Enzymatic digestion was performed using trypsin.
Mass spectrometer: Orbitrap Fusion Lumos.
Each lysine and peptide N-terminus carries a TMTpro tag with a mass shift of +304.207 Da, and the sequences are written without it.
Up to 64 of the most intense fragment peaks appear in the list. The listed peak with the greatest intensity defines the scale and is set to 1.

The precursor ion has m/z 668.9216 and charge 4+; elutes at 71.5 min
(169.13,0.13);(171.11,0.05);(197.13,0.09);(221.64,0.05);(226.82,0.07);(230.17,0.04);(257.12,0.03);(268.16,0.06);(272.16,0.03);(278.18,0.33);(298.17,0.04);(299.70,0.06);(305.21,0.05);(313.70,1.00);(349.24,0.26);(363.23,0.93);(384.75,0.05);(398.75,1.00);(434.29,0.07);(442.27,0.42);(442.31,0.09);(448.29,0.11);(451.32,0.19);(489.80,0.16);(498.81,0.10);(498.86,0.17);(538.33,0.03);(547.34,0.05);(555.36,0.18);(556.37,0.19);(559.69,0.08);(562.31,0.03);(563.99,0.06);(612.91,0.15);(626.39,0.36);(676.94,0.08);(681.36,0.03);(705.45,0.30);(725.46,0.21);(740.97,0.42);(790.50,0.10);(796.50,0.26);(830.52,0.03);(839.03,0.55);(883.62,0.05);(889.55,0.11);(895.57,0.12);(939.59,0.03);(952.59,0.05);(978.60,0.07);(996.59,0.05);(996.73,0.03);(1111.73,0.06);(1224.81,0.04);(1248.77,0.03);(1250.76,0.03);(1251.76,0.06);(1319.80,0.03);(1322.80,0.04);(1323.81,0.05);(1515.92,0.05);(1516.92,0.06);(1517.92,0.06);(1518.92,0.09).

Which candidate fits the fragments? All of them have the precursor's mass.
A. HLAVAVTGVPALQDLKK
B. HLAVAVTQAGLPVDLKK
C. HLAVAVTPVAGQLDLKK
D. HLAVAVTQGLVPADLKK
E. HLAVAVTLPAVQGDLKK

C; HLAVAVTPVAGQLDLKK.

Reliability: almost certain
Fragment annotation: 169.13 -> internal PV-28 | 171.11 -> internal AV | 197.13 -> internal PV | 221.64 -> b1^2+ | 257.12 -> internal AGQ | 268.16 -> internal PVA | 272.16 -> internal AVT | 278.18 -> b2^2+ | 298.17 -> internal VTP | 305.21 -> tag ion | 313.70 -> b3^2+ | 363.23 -> b4^2+ | 398.75 -> b5^2+ | 434.29 -> y1-17 | 442.27 -> b1 | 442.31 -> y2^2+ | 448.29 -> b6^2+ | 451.32 -> y1 | 489.80 -> b7-18^2+ | 498.81 -> b7^2+ | 498.86 -> y3^2+ | 538.33 -> b8-18^2+ | 547.34 -> b8^2+ | 555.36 -> b2 | 556.37 -> y4^2+ | 559.69 -> y10^3+ | 612.91 -> y5^2+ | 626.39 -> b3 | 676.94 -> y6^2+ | 705.45 -> y7^2+ | 725.46 -> b4 | 740.97 -> y8^2+ | 790.50 -> y9^2+ | 796.50 -> b5 | 830.52 -> y10-17^2+ | 839.03 -> y10^2+ | 883.62 -> y2 | 889.55 -> y11^2+ | 895.57 -> b6 | 978.60 -> b7-18 | 1111.73 -> y4 | 1224.81 -> y5